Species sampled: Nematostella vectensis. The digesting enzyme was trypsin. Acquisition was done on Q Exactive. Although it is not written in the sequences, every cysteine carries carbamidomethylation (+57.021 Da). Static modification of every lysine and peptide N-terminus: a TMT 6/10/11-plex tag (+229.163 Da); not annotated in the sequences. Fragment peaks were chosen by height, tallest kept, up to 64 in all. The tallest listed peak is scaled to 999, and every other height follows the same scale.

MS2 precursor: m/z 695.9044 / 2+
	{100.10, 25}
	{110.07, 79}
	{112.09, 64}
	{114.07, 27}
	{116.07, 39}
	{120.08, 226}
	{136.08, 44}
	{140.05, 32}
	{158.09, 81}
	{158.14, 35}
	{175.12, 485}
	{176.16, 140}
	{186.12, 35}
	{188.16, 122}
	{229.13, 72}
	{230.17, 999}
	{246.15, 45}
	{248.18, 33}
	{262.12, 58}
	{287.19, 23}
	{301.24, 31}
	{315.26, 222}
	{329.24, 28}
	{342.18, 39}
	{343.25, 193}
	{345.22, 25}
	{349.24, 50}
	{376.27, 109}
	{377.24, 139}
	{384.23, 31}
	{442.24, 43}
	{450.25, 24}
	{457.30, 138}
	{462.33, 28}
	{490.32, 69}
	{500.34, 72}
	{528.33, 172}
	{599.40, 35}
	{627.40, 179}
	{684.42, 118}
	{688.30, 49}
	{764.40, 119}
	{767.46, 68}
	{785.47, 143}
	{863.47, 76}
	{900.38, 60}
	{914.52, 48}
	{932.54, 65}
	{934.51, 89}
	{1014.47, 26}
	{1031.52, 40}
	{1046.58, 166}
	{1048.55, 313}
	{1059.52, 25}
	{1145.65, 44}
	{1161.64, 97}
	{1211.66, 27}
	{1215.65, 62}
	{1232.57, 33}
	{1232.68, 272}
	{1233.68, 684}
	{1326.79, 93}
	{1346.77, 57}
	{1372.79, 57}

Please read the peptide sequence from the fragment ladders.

Since the precursor at m/z 695.9044 has charge 2+, its neutral mass is 1389.794 Da.

Starting from water plus a proton (19.018), the y series reads from the C-terminus:
y1 175.12: +156.10 = R
y2 246.15: +71.03 = A
y3 345.22: +99.07 = V
y ion 764.40: +419.18 = a stretch that the mass alone does not identify
y ion 863.47: +99.07 = V
y ion 934.51: +71.04 = A
y ion 1048.55: +114.04 = N
How far from the last y ion to MH+? 342.25 = L/I with the terminal +229.16

b ions in order from the N-terminus, measured from a proton (1.007):
b1 343.25: +342.24 = L/I with the terminal +229.16
b2 457.30: +114.05 = N
b3 528.33: +71.03 = A
b4 627.40: +99.07 = V
b5 684.42: +57.02 = G
b6 785.47: +101.05 = T
b7 932.54: +147.07 = F
b8 1046.58: +114.04 = N
b9 1145.65: +99.07 = V
The gap from the last b ion to the whole peptide (MH+, less water) is 227.14, which corresponds to a gap (could be A + R, or L/I + N, or Q + V, in either order)

So the match is INAVGTFNVAR, and its mass works out to 1389.793 Da. Telling L from I takes more than these masses.

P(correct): 99%
Identified fragments: y1 (175.12), y2 (246.15), y3 (345.22), y7 (764.40), y8 (863.47), y9 (934.51), y10 (1048.55), b1 (343.25), b2 (457.30), b3 (528.33), b4 (627.40), b5 (684.42), b6 (785.47), b7 (932.54), b8 (1046.58), b9 (1145.65), y1-NH3 (158.09), y2-NH3 (229.13), y4-NH3 (442.24), y10-NH3 (1031.52), b6-H2O (767.46), b7-H2O (914.52), a1 (315.26), a3 (500.34), a4 (599.40), int(FN) (262.12), int(NAVG) (342.18), imm. R-NH3 (112.09), imm. F (120.08), whole tag (230.17)